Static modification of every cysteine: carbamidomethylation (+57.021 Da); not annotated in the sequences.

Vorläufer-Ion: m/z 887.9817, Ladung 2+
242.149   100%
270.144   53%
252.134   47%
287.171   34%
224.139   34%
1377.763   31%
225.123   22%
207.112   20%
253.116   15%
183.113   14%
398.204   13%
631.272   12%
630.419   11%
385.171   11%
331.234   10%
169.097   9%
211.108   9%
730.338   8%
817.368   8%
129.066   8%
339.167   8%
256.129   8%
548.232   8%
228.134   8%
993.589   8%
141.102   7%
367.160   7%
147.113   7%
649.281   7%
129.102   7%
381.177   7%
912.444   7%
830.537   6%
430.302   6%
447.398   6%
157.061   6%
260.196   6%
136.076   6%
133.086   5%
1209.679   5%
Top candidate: [Acetyl]-NLQPASEYTVSLVAIK (prob. 0.99)
Modified residues: acetylation on the N-terminus; Calculated monoisotopic mass: 1773.9513 Da; Share of listed intensity explained: 66%; Taxon: Homo sapiens; Neutral mass: 1773.949 Da
Assignments: 129.066 [a(1)]; 129.102 [y(1)-H2O]; 136.076 [imm(Y)]; 141.102 [int. PA-CO]; 147.113 [y(1)]; 157.061 [b(1)]; 169.097 [int. PA]; 242.149 [a(2)]; 252.134 [b(2)-H2O]; 253.116 [b(2)-NH3]; 256.129 [int. PAS]; 260.196 [y(2)]; 270.144 [b(2)]; 331.234 [y(3)]; 381.177 [b(3)-NH3]; 385.171 [int. PASE]; 398.204 [b(3)]; 430.302 [y(4)]; 548.232 [int. PASEY]; 630.419 [y(6)]; 649.281 [int. PASEYT]; 830.537 [y(8)]; 993.589 [y(9)]; 1209.679 [y(11)]; 1377.763 [y(13)]

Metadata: The specimen is from Homo sapiens. Conditions of this sample: health: Merkel cell carcinoma; material: extracellular vesicles (exosomes) from cell culture; strain: MCC13. Protease used: trypsin. Ion dissociation was performed by HCD.